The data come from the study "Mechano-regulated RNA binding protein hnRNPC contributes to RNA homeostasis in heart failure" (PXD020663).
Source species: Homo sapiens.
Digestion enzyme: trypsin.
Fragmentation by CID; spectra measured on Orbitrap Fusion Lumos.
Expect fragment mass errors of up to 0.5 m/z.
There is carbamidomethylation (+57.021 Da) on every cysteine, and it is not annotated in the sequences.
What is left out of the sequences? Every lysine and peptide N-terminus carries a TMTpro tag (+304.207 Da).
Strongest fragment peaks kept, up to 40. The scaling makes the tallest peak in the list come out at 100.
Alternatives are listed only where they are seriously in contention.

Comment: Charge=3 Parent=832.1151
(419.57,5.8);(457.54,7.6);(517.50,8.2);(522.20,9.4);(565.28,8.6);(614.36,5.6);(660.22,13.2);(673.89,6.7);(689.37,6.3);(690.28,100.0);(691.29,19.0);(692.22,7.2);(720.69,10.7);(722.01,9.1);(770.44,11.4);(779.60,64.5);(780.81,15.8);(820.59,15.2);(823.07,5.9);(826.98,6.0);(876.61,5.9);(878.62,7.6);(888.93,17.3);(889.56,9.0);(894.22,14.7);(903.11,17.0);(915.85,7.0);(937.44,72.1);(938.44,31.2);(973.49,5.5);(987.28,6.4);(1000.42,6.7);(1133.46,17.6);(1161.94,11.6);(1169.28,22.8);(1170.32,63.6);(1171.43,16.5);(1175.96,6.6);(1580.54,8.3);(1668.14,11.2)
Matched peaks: 522.20 y2+, 690.28 y4+, 457.54 y6++, 779.60 y12++, 660.22 b4+, 937.44 b6+, 1580.54 b12+, 903.11 b14++, 987.28 b16++, 722.01 y11-H2O++, 770.44 y12-H2O++, 894.22 b14-H2O++ or b14-NH3++, 938.44 b6+ M+1
Sequence: NAGLYNPPYSAQSHPAAK
Match probability: 90%
Close rivals: none found
Chemical formula: C100[13C]14H174N26[15N]4O32 | Calculated mass: 2493.3262 Da | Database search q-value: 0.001 | Protein: Sorbin and SH3 domain-containing protein 2 (SORBS2, O94875) | Protein positions: 125-142 | Organism: Homo sapiens | Neutral mass: 2493.323 Da | Cleavage: one end was not made by the enzyme